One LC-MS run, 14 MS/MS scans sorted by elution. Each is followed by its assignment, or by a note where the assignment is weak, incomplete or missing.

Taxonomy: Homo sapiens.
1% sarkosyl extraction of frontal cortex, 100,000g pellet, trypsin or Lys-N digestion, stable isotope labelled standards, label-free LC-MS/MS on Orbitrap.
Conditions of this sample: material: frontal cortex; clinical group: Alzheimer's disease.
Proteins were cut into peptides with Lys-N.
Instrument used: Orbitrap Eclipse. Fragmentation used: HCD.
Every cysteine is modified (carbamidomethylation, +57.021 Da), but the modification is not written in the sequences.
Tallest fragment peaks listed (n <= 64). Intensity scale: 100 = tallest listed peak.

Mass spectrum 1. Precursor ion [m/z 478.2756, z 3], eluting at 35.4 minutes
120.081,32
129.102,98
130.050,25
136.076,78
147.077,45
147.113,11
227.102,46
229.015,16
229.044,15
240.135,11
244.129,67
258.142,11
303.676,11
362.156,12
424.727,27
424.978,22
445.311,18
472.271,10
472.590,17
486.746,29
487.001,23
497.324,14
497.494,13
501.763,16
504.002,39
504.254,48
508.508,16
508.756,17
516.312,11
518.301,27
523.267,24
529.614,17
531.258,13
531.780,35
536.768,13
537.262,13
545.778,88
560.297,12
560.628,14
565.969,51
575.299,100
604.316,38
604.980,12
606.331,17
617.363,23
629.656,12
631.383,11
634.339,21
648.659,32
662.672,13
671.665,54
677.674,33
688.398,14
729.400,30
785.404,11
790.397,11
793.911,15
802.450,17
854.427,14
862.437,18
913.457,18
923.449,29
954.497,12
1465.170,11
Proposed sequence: KEFILNNEGKLK - 90%
Peak annotations:
120.081,32 "imm(F)"
129.102,98 "y1-H2O"
130.050,25 "?"
136.076,78 "?"
147.077,45 "?"
147.113,11 "y1"
227.102,46 "?"
229.015,16 "?"
229.044,15 "?"
240.135,11 "b2-H2O"
244.129,67 "?"
258.142,11 "b2"
303.676,11 "?"
362.156,12 "?"
424.727,27 "?"
424.978,22 "?"
445.311,18 "y4"
472.271,10 "p-H2O 3+"
472.590,17 "?"
486.746,29 "?"
487.001,23 "?"
497.324,14 "?"
497.494,13 "?"
501.763,16 "?"
504.002,39 "?"
504.254,48 "?"
508.508,16 "?"
508.756,17 "?"
516.312,11 "?"
518.301,27 "b4"
523.267,24 "b9 2+"
529.614,17 "?"
531.258,13 "?"
531.780,35 "?"
536.768,13 "?"
537.262,13 "?"
545.778,88 "?"
560.297,12 "?"
560.628,14 "?"
565.969,51 "?"
575.299,100 "?"
604.316,38 "?"
604.980,12 "?"
606.331,17 "?"
617.363,23 "?"
629.656,12 "?"
631.383,11 "b5"
634.339,21 "?"
648.659,32 "?"
662.672,13 "?"
671.665,54 "?"
677.674,33 "?"
688.398,14 "y6"
729.400,30 "?"
785.404,11 "y7-NH3"
790.397,11 "?"
793.911,15 "?"
802.450,17 "y7"
854.427,14 "?"
862.437,18 "?"
913.457,18 "?"
923.449,29 "?"
954.497,12 "?"
1465.170,11 "?"

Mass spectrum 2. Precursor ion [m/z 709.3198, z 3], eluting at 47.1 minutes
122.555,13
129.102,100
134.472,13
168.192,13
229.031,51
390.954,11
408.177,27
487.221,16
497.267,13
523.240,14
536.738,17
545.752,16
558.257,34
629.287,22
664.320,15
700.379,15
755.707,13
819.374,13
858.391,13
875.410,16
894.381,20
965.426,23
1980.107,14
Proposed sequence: KLGEM(ox)WNNTAADDKQPYE - 90%
Peak annotations:
122.555,13 "?"
129.102,100 "?"
134.472,13 "?"
168.192,13 "?"
229.031,51 "?"
390.954,11 "?"
408.177,27 "y3"
487.221,16 "?"
497.267,13 "?"
523.240,14 "?"
536.738,17 "b9-H2O 2+"
545.752,16 "b9 2+"
558.257,34 "b5-NH3"
629.287,22 "?"
664.320,15 "y5"
700.379,15 "?"
755.707,13 "?"
819.374,13 "?"
858.391,13 "b7-NH3"
875.410,16 "b7"
894.381,20 "y7"
965.426,23 "y8"
1980.107,14 "?"

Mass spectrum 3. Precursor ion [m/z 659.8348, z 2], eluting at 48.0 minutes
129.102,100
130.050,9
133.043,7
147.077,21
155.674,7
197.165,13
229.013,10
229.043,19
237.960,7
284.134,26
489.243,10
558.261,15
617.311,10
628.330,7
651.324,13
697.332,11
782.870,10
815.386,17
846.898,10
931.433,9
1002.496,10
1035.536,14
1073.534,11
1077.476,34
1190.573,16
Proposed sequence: KLFDSTTLEHQ - 99%
Peak annotations:
129.102,100 "?"
130.050,9 "y1-NH3"
133.043,7 "?"
147.077,21 "y1"
155.674,7 "?"
197.165,13 "?"
229.013,10 "?"
229.043,19 "?"
237.960,7 "?"
284.134,26 "y2"
489.243,10 "?"
558.261,15 "?"
617.311,10 "?"
628.330,7 "?"
651.324,13 "p-NH3 2+"
697.332,11 "?"
782.870,10 "?"
815.386,17 "y7"
846.898,10 "?"
931.433,9 "?"
1002.496,10 "?"
1035.536,14 "b9"
1073.534,11 "?"
1077.476,34 "y9"
1190.573,16 "y10"

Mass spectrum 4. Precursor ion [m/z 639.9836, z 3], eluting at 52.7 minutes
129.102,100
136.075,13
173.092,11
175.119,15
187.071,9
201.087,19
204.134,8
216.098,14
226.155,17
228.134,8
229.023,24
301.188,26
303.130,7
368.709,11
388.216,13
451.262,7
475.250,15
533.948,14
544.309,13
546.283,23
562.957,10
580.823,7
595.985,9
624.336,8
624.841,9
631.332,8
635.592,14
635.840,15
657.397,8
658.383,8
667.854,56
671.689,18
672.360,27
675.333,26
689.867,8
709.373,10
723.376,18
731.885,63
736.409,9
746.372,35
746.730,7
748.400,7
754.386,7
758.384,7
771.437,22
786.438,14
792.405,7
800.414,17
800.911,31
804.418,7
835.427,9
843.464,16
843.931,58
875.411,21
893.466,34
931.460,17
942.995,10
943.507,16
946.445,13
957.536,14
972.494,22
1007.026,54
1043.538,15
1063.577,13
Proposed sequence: KASLGSLEGEAEAEASSPKG - 99%
Peak annotations:
129.102,100 "?"
136.075,13 "?"
173.092,11 "?"
175.119,15 "?"
187.071,9 "?"
201.087,19 "?"
204.134,8 "y2"
216.098,14 "?"
226.155,17 "?"
228.134,8 "?"
229.023,24 "?"
301.188,26 "y3"
303.130,7 "?"
368.709,11 "?"
388.216,13 "y4"
451.262,7 "?"
475.250,15 "y5"
533.948,14 "?"
544.309,13 "b6"
546.283,23 "y6"
562.957,10 "?"
580.823,7 "?"
595.985,9 "?"
624.336,8 "?"
624.841,9 "?"
631.332,8 "?"
635.592,14 "?"
635.840,15 "?"
657.397,8 "b7"
658.383,8 "?"
667.854,56 "?"
671.689,18 "?"
672.360,27 "?"
675.333,26 "y7"
689.867,8 "?"
709.373,10 "?"
723.376,18 "?"
731.885,63 "?"
736.409,9 "?"
746.372,35 "y8"
746.730,7 "?"
748.400,7 "?"
754.386,7 "?"
758.384,7 "?"
771.437,22 "?"
786.438,14 "b8"
792.405,7 "?"
800.414,17 "?"
800.911,31 "?"
804.418,7 "?"
835.427,9 "?"
843.464,16 "b9"
843.931,58 "?"
875.411,21 "y9"
893.466,34 "?"
931.460,17 "?"
942.995,10 "?"
943.507,16 "?"
946.445,13 "y10"
957.536,14 "?"
972.494,22 "b10"
1007.026,54 "?"
1043.538,15 "b11"
1063.577,13 "?"

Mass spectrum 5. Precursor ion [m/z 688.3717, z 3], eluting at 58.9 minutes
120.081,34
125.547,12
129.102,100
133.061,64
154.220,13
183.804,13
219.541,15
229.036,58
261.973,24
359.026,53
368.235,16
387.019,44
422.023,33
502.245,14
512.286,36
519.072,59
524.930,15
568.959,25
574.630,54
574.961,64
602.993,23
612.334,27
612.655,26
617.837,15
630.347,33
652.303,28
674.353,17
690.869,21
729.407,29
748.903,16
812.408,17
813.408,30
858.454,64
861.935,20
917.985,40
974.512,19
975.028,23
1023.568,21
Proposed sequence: KKRGAPPSSNIEDFHGLLP - 90%
Peak annotations:
120.081,34 "imm(F)"
125.547,12 "?"
129.102,100 "b2 2+"
133.061,64 "?"
154.220,13 "?"
183.804,13 "?"
219.541,15 "?"
229.036,58 "?"
261.973,24 "?"
359.026,53 "?"
368.235,16 "b7 2+"
387.019,44 "?"
422.023,33 "?"
502.245,14 "?"
512.286,36 "b10 2+"
519.072,59 "?"
524.930,15 "?"
568.959,25 "?"
574.630,54 "?"
574.961,64 "?"
602.993,23 "?"
612.334,27 "?"
612.655,26 "?"
617.837,15 "?"
630.347,33 "?"
652.303,28 "?"
674.353,17 "?"
690.869,21 "b13 2+"
729.407,29 "?"
748.903,16 "?"
812.408,17 "?"
813.408,30 "?"
858.454,64 "?"
861.935,20 "?"
917.985,40 "b17 2+"
974.512,19 "b18 2+"
975.028,23 "?"
1023.568,21 "b10"

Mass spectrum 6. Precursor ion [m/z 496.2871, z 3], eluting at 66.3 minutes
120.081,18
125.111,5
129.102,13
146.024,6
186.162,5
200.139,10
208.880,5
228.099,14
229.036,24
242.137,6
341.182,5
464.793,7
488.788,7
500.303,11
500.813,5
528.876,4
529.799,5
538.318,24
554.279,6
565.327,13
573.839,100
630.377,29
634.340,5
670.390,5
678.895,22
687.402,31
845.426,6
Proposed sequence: (ac)-ANIAVQRIKREF - 90%
Peak annotations:
120.081,18 "imm(F)"
125.111,5 "?"
129.102,13 "?"
146.024,6 "?"
186.162,5 "?"
200.139,10 "?"
208.880,5 "?"
228.099,14 "b2"
229.036,24 "?"
242.137,6 "?"
341.182,5 "b3"
464.793,7 "?"
488.788,7 "y7 2+"
500.303,11 "?"
500.813,5 "?"
528.876,4 "?"
529.799,5 "y8-NH3 2+"
538.318,24 "y8 2+"
554.279,6 "?"
565.327,13 "y9-NH3 2+"
573.839,100 "y9 2+"
630.377,29 "y10 2+"
634.340,5 "?"
670.390,5 "?"
678.895,22 "y11-NH3 2+"
687.402,31 "y11 2+"
845.426,6 "?"

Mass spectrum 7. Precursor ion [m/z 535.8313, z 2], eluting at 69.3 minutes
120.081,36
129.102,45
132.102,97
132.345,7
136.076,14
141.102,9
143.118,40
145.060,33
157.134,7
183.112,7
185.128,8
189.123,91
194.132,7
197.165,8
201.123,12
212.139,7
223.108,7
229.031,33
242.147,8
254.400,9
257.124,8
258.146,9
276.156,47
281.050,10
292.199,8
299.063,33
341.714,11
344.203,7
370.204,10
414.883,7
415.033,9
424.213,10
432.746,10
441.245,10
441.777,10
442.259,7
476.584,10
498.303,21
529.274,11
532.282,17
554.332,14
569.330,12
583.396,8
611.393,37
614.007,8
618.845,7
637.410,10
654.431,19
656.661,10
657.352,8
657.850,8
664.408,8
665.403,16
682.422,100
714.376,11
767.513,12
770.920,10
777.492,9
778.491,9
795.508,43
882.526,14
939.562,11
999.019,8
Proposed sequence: KIQQLAISGL - 99%
Peak annotations:
120.081,36 "?"
129.102,45 "?"
132.102,97 "y1"
132.345,7 "?"
136.076,14 "?"
141.102,9 "?"
143.118,40 "?"
145.060,33 "internal-SG"
157.134,7 "internal-LA-CO"
183.112,7 "internal-IS-H2O"
185.128,8 "internal-LA"
189.123,91 "y2"
194.132,7 "?"
197.165,8 "?"
201.123,12 "internal-IS"
212.139,7 "?"
223.108,7 "?"
229.031,33 "?"
242.147,8 "?"
254.400,9 "?"
257.124,8 "internal-QQ"
258.146,9 "y3-H2O"
276.156,47 "y3"
281.050,10 "?"
292.199,8 "?"
299.063,33 "?"
341.714,11 "b6 2+"
344.203,7 "?"
370.204,10 "?"
414.883,7 "?"
415.033,9 "?"
424.213,10 "?"
432.746,10 "?"
441.245,10 "internal-QQLA"
441.777,10 "b8 2+"
442.259,7 "?"
476.584,10 "?"
498.303,21 "b4"
529.274,11 "?"
532.282,17 "?"
554.332,14 "?"
569.330,12 "?"
583.396,8 "a5"
611.393,37 "b5"
614.007,8 "?"
618.845,7 "?"
637.410,10 "?"
654.431,19 "a6"
656.661,10 "?"
657.352,8 "?"
657.850,8 "?"
664.408,8 "b6-H2O"
665.403,16 "b6-NH3"
682.422,100 "b6"
714.376,11 "?"
767.513,12 "a7"
770.920,10 "?"
777.492,9 "b7-H2O"
778.491,9 "b7-NH3"
795.508,43 "b7"
882.526,14 "?"
939.562,11 "b9"
999.019,8 "?"

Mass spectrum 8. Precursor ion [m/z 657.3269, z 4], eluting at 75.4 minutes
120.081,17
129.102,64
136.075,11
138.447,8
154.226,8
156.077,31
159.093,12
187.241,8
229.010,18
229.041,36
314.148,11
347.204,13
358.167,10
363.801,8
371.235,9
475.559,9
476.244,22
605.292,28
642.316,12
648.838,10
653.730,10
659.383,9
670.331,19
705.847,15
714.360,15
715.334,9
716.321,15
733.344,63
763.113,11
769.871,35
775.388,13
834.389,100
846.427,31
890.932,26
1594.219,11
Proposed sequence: KELSSTEAQLHDAQELLQEETRA - 99%
Peak annotations:
120.081,17 "?"
129.102,64 "?"
136.075,11 "?"
138.447,8 "?"
154.226,8 "?"
156.077,31 "?"
159.093,12 "?"
187.241,8 "?"
229.010,18 "?"
229.041,36 "?"
314.148,11 "?"
347.204,13 "y3"
358.167,10 "y6-H2O 2+"
363.801,8 "?"
371.235,9 "b3"
475.559,9 "?"
476.244,22 "y4"
605.292,28 "y5"
642.316,12 "?"
648.838,10 "?"
653.730,10 "?"
659.383,9 "?"
670.331,19 "b12 2+"
705.847,15 "b13 2+"
714.360,15 "?"
715.334,9 "y6-H2O"
716.321,15 "y6-NH3"
733.344,63 "y6"
763.113,11 "?"
769.871,35 "b14 2+"
775.388,13 "b7"
834.389,100 "b15 2+"
846.427,31 "b8"
890.932,26 "b16 2+"
1594.219,11 "?"

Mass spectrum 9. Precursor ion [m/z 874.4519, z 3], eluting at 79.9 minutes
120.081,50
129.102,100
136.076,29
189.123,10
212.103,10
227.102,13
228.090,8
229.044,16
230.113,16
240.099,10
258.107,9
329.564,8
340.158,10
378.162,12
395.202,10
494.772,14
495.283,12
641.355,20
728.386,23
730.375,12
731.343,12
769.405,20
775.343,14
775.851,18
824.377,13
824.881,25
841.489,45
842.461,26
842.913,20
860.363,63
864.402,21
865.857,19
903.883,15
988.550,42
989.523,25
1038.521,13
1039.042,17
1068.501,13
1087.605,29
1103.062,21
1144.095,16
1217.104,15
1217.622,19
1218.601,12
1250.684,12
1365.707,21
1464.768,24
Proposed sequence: KATGSPVSIFVYDVKPGAEEQTQVA - 90%
Peak annotations:
120.081,50 "imm(F)"
129.102,100 "?"
136.076,29 "imm(Y)"
189.123,10 "y2"
212.103,10 "internal-ATG-H2O"
227.102,13 "?"
228.090,8 "?"
229.044,16 "?"
230.113,16 "internal-ATG"
240.099,10 "?"
258.107,9 "internal-GAE"
329.564,8 "?"
340.158,10 "?"
378.162,12 "internal-VYD"
395.202,10 "?"
494.772,14 "b10 2+"
495.283,12 "?"
641.355,20 "b7"
728.386,23 "b8"
730.375,12 "?"
731.343,12 "?"
769.405,20 "?"
775.343,14 "?"
775.851,18 "?"
824.377,13 "?"
824.881,25 "?"
841.489,45 "b9"
842.461,26 "?"
842.913,20 "?"
860.363,63 "?"
864.402,21 "?"
865.857,19 "?"
903.883,15 "?"
988.550,42 "b10"
989.523,25 "?"
1038.521,13 "b20 2+"
1039.042,17 "?"
1068.501,13 "?"
1087.605,29 "b11"
1103.062,21 "?"
1144.095,16 "b22-H2O 2+"
1217.104,15 "b23 2+"
1217.622,19 "?"
1218.601,12 "?"
1250.684,12 "b12"
1365.707,21 "b13"
1464.768,24 "b14"

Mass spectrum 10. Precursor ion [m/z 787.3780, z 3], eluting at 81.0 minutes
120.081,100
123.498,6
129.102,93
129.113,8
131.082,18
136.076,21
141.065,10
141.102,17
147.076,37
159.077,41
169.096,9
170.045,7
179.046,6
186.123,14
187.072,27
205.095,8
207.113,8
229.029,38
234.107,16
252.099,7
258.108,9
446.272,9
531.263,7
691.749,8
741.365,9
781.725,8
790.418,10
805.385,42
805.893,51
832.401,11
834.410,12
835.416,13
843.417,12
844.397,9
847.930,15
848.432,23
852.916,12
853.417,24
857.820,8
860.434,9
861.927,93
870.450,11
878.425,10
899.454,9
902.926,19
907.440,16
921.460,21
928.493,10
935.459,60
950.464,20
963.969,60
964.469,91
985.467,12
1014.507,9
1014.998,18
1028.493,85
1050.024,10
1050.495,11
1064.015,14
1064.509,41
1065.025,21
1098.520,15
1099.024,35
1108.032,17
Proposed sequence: KGLFGGSGQTFDREELFGEASAG - 90%
Peak annotations:
120.081,100 "imm(F)"
123.498,6 "?"
129.102,93 "?"
129.113,8 "imm(R)"
131.082,18 "internal-AS-CO"
136.076,21 "?"
141.065,10 "internal-AS-H2O"
141.102,17 "b3-H2O 2+"
147.076,37 "y2"
159.077,41 "internal-AS"
169.096,9 "b2-NH3"
170.045,7 "?"
179.046,6 "?"
186.123,14 "b2"
187.072,27 "internal-GE"
205.095,8 "internal-FG"
207.113,8 "?"
229.029,38 "?"
234.107,16 "y3"
252.099,7 "?"
258.108,9 "internal-GEA"
446.272,9 "b4"
531.263,7 "?"
691.749,8 "?"
741.365,9 "?"
781.725,8 "?"
790.418,10 "?"
805.385,42 "b15 2+"
805.893,51 "b15 2+ M+1"
832.401,11 "?"
834.410,12 "?"
835.416,13 "?"
843.417,12 "?"
844.397,9 "?"
847.930,15 "?"
848.432,23 "?"
852.916,12 "b16-H2O 2+"
853.417,24 "b16-NH3 2+"
857.820,8 "?"
860.434,9 "?"
861.927,93 "b16 2+"
870.450,11 "?"
878.425,10 "?"
899.454,9 "?"
902.926,19 "?"
907.440,16 "?"
921.460,21 "?"
928.493,10 "?"
935.459,60 "b17 2+"
950.464,20 "?"
963.969,60 "b18 2+"
964.469,91 "b18 2+ M+1"
985.467,12 "?"
1014.507,9 "?"
1014.998,18 "?"
1028.493,85 "b19 2+"
1050.024,10 "?"
1050.495,11 "?"
1064.015,14 "b20 2+"
1064.509,41 "?"
1065.025,21 "?"
1098.520,15 "b21-H2O 2+"
1099.024,35 "b21-NH3 2+"
1108.032,17 "?"

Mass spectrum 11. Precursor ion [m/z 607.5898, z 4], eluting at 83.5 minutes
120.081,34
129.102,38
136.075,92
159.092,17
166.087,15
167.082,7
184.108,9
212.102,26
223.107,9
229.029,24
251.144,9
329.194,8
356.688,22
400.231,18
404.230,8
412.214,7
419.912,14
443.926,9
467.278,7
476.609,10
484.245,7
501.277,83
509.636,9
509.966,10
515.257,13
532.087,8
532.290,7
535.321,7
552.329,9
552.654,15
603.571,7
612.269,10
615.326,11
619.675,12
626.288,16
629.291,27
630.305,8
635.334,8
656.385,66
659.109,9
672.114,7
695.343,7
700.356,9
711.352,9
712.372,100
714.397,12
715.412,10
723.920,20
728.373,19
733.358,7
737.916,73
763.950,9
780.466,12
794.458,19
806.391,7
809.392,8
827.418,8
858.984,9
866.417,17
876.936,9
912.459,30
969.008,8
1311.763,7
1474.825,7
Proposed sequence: KAVTEVLARTIEYLQPNPASRA - 90%
Peak annotations:
120.081,34 "?"
129.102,38 "?"
136.075,92 "imm(Y)"
159.092,17 "?"
166.087,15 "?"
167.082,7 "?"
184.108,9 "internal-PN-CO"
212.102,26 "internal-PN"
223.107,9 "?"
229.029,24 "?"
251.144,9 "y5 2+"
329.194,8 "internal-ART"
356.688,22 "y7 2+"
400.231,18 "?"
404.230,8 "?"
412.214,7 "?"
419.912,14 "?"
443.926,9 "?"
467.278,7 "?"
476.609,10 "?"
484.245,7 "?"
501.277,83 "y5"
509.636,9 "?"
509.966,10 "?"
515.257,13 "?"
532.087,8 "?"
532.290,7 "?"
535.321,7 "b10 2+"
552.329,9 "?"
552.654,15 "?"
603.571,7 "?"
612.269,10 "?"
615.326,11 "y6"
619.675,12 "?"
626.288,16 "?"
629.291,27 "?"
630.305,8 "?"
635.334,8 "?"
656.385,66 "b12 2+"
659.109,9 "?"
672.114,7 "?"
695.343,7 "y7-NH3"
700.356,9 "?"
711.352,9 "?"
712.372,100 "y7"
714.397,12 "?"
715.412,10 "?"
723.920,20 "?"
728.373,19 "?"
733.358,7 "?"
737.916,73 "b13 2+"
763.950,9 "?"
780.466,12 "?"
794.458,19 "b14 2+"
806.391,7 "?"
809.392,8 "?"
827.418,8 "?"
858.984,9 "?"
866.417,17 "?"
876.936,9 "?"
912.459,30 "?"
969.008,8 "?"
1311.763,7 "b12"
1474.825,7 "b13"

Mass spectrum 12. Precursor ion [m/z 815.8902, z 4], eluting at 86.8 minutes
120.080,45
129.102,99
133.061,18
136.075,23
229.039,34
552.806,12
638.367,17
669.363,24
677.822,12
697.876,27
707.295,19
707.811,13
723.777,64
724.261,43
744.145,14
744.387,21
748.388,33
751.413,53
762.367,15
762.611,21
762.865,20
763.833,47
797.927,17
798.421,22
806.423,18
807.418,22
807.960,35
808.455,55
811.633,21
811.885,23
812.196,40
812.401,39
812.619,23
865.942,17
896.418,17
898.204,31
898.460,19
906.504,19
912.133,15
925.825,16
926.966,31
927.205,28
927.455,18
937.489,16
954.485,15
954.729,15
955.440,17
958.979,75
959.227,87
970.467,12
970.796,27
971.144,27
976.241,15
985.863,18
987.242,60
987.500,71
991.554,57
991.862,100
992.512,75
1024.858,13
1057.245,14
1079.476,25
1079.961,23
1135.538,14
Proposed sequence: (ac)-ATHGQTCARPMCIPPSYADLGKAARDIFN - 60%
Peak annotations:
120.080,45 "imm(F)"
129.102,99 "?"
133.061,18 "y1"
136.075,23 "imm(Y)"
229.039,34 "?"
552.806,12 "y10 2+"
638.367,17 "?"
669.363,24 "?"
677.822,12 "?"
697.876,27 "?"
707.295,19 "b12 2+"
707.811,13 "?"
723.777,64 "?"
724.261,43 "?"
744.145,14 "?"
744.387,21 "?"
748.388,33 "?"
751.413,53 "?"
762.367,15 "y14-NH3 2+"
762.611,21 "?"
762.865,20 "y14-NH3 2+ M+1"
763.833,47 "b13 2+"
797.927,17 "?"
798.421,22 "?"
806.423,18 "y7"
807.418,22 "?"
807.960,35 "?"
808.455,55 "?"
811.633,21 "p-NH3 4+"
811.885,23 "p-NH3 4+ M+1"
812.196,40 "?"
812.401,39 "?"
812.619,23 "?"
865.942,17 "?"
896.418,17 "?"
898.204,31 "?"
898.460,19 "?"
906.504,19 "?"
912.133,15 "?"
925.825,16 "?"
926.966,31 "?"
927.205,28 "?"
927.455,18 "?"
937.489,16 "?"
954.485,15 "?"
954.729,15 "?"
955.440,17 "?"
958.979,75 "?"
959.227,87 "?"
970.467,12 "y26 3+"
970.796,27 "y26 3+ M+1"
971.144,27 "?"
976.241,15 "?"
985.863,18 "?"
987.242,60 "?"
987.500,71 "?"
991.554,57 "?"
991.862,100 "?"
992.512,75 "?"
1024.858,13 "?"
1057.245,14 "?"
1079.476,25 "?"
1079.961,23 "?"
1135.538,14 "?"

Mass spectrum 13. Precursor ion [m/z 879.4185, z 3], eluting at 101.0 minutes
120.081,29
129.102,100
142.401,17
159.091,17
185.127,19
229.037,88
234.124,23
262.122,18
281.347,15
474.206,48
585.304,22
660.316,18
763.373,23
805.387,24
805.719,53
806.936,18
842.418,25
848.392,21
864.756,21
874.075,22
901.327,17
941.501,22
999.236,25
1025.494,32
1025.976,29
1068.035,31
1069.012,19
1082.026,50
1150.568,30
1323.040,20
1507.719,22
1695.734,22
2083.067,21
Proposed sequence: KNINDAWVCTNDMFRLALHNFG - 90%
Peak annotations:
120.081,29 "imm(F)"
129.102,100 "?"
142.401,17 "?"
159.091,17 "imm(W)"
185.127,19 "?"
229.037,88 "?"
234.124,23 "?"
262.122,18 "?"
281.347,15 "?"
474.206,48 "y4"
585.304,22 "b5"
660.316,18 "?"
763.373,23 "?"
805.387,24 "?"
805.719,53 "?"
806.936,18 "?"
842.418,25 "b7"
848.392,21 "y14 2+"
864.756,21 "?"
874.075,22 "?"
901.327,17 "?"
941.501,22 "b8"
999.236,25 "?"
1025.494,32 "b17 2+"
1025.976,29 "?"
1068.035,31 "?"
1069.012,19 "?"
1082.026,50 "b18 2+"
1150.568,30 "b19 2+"
1323.040,20 "?"
1507.719,22 "?"
1695.734,22 "?"
2083.067,21 "?"

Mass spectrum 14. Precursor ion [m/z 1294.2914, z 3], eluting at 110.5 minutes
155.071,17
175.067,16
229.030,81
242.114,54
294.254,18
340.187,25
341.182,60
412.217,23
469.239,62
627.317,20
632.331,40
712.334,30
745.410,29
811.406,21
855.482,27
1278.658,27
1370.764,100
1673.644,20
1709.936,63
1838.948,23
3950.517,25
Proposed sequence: (ac)-AAGVAGWGVEAEEFEDAPDVEPLEPTLSNIIEQRSL - 90%
Peak annotations:
155.071,17 "?"
175.067,16 "?"
229.030,81 "?"
242.114,54 "b3"
294.254,18 "?"
340.187,25 "internal-EPL"
341.182,60 "b4"
412.217,23 "b5"
469.239,62 "b6"
627.317,20 "?"
632.331,40 "y5"
712.334,30 "b8"
745.410,29 "y6"
811.406,21 "b9"
855.482,27 "y15 2+"
1278.658,27 "?"
1370.764,100 "y12"
1673.644,20 "?"
1709.936,63 "y15"
1838.948,23 "?"
3950.517,25 "?"